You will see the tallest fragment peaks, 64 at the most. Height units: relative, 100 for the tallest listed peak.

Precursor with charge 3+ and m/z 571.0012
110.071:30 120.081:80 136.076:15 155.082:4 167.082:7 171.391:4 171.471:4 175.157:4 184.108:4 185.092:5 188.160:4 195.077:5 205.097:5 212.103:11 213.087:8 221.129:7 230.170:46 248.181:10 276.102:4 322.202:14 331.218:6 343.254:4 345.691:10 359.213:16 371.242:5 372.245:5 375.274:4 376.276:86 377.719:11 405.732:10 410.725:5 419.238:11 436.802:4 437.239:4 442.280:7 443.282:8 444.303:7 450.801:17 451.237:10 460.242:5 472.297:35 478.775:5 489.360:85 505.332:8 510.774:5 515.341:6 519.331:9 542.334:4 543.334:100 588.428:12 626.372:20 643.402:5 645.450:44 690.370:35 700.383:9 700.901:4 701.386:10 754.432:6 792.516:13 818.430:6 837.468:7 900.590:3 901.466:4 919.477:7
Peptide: [+229.1629]-ELAM[+15.9949]QTFGVLK[+229.1629]
Confidence: firm
Next best: -
Modified residues: a TMT 6/10/11-plex tag on the N-terminus, oxidation on M4 and a TMT 6/10/11-plex tag on K11
Theoretical neutral mass: 1709.9792 Da
Matched intensity: 66%
Taxon: Homo sapiens
Fragment matches:
110.071 30 none
120.081 80 immonium F
136.076 15 none
155.082 4 none
167.082 7 none
171.391 4 none
171.471 4 none
175.157 4 none
184.108 4 none
185.092 5 none
188.160 4 none
195.077 5 none
205.097 5 internal FG
212.103 11 none
213.087 8 none
221.129 7 none
230.170 46 tag ion
248.181 10 none
276.102 4 internal M[+15.9949]Q
322.202 14 none
331.218 6 a1
343.254 4 none
345.691 10 none
359.213 16 b1
371.242 5 none
372.245 5 none
375.274 4 none
376.276 86 y1
377.719 11 none
405.732 10 none
410.725 5 none
419.238 11 none
436.802 4 none
437.239 4 none
442.280 7 none
443.282 8 none
444.303 7 a2
450.801 17 none
451.237 10 none
460.242 5 none
472.297 35 b2
478.775 5 none
489.360 85 y2
505.332 8 none
510.774 5 none
515.341 6 a3
519.331 9 none
542.334 4 none
543.334 100 b3
588.428 12 y3
626.372 20 b4-CH4SO
643.402 5 none
645.450 44 y4
690.370 35 b4
700.383 9 none
700.901 4 none
701.386 10 none
754.432 6 b5-CH4SO
792.516 13 y5
818.430 6 b5
837.468 7 none
900.590 3 none
901.466 4 b6-H2O
919.477 7 b6

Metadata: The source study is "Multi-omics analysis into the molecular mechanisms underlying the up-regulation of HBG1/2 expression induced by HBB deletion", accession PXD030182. This one is from Homo sapiens. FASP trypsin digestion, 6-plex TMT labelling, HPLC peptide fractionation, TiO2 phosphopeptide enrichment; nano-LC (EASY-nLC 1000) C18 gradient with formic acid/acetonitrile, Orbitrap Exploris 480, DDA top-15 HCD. Experimental condition: strain: HUDEP2; material: cells; mixed conditions: wild type and HBB knockout. The digestion used trypsin. Acquired with HCD fragmentation.